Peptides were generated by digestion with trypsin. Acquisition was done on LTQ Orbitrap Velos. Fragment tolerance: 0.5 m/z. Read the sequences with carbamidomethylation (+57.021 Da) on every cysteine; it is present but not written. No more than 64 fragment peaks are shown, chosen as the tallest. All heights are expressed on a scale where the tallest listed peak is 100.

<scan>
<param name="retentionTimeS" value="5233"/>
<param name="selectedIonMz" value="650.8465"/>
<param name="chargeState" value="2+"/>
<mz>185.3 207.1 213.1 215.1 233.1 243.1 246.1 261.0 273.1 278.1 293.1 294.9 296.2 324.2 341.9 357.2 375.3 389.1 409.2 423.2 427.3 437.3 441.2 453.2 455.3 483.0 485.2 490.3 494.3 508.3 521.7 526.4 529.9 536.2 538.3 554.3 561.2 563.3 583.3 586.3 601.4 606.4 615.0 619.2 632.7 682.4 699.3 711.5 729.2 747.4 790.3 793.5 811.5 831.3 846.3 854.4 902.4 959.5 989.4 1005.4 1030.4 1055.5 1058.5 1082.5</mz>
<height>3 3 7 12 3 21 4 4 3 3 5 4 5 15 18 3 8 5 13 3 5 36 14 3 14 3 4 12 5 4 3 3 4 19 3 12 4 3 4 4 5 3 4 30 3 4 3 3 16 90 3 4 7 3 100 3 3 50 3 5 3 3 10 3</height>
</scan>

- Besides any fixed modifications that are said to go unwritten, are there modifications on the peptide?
  No reportable modification.

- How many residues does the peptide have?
  Its length is 11 residues.

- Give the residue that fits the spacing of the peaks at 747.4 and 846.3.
  The observed gap, 98.9, agrees with the residue mass of valine (V), 99.1.

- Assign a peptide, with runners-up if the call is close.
  ELVIVQEDEAR (confident, 99%)

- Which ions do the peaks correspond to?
  - 846.3: y7
- 747.4: y6
- 959.5: y8
- 437.3: b4-H2O
- 619.2: y5
- 243.1: b2
- 536.2: b5-H2O
- 729.2: y6-H2O
- 324.2: b3-H2O
- 455.3: b4
- 490.3: y4
- 215.1: a2
- 554.3: b5
- 1058.5: y9
- 375.3: y3
- 811.5: b7
- 427.3: a4
- 793.5: b7-H2O
- 682.4: b6
- 586.3: y10(2+)
- 246.1: y2
- 1055.5: b9
- 526.4: a5
- 357.2: y3-H2O

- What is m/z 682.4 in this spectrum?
  For m/z 682.4, the assignment is b6: the first 6 residues (ELVIVQ), charge 1+.

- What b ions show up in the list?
  b2, b4, b5, b6, b7 and b9.

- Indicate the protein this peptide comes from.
  Uncharacterized protein (CGC20_16470, A0A504XY62), residues 386 to 396 (not unique: other genes encoding it, 2).

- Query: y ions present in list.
  y2, y3, y4, y5, y6, y7, y8, y9 and y10.